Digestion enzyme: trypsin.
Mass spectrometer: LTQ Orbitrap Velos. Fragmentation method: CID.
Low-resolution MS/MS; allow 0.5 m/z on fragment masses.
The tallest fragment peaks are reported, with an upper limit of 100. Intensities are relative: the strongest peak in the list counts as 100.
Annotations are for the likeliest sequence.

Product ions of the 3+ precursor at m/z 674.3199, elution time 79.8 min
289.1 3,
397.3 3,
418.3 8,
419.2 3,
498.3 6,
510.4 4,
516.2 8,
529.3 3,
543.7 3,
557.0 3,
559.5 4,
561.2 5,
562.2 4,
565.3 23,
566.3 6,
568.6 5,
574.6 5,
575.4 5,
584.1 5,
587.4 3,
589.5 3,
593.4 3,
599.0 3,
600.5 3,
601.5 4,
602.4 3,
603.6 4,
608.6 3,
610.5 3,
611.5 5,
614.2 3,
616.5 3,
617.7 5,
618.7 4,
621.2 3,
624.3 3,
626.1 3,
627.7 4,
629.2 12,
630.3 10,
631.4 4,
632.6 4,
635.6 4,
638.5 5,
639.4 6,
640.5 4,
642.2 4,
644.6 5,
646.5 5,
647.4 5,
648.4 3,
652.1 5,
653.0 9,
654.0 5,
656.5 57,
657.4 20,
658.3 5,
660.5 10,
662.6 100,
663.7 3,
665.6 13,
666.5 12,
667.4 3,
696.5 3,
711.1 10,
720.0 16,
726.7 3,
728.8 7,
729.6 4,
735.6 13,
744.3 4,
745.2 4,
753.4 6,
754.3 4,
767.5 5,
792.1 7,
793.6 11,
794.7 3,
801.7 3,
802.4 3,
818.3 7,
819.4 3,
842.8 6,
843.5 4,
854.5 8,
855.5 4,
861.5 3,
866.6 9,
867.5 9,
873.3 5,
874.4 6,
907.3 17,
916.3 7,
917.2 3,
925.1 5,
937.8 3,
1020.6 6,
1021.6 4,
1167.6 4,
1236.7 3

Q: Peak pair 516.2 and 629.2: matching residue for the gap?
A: The gap amounts to 113.0; the matching residue is leucine or isoleucine (L/I) at residue mass 113.1.

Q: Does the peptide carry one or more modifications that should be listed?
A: No modification to report.

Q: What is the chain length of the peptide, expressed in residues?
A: 18 amino acid residues.

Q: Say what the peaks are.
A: 289.1 (y3 +GGR); 418.3 (y4 +E); 565.3 (y5 +F); 767.5 (y7 +TT); 854.5 (y8 +S); 516.2 (b5); 629.2 (b6 +L); 1020.6 (b9 +DEF); 1167.6 (b10 +F); 720.0 (b13-H2O 2+); 793.6 (b14-H2O 2+); 419.2 (y4 isotope); 566.3 (y5 isotope); 1021.6 (b9 isotope)

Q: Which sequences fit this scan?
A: TAETILDEFFSTTFEGGR [99%]

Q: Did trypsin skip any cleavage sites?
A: No, none.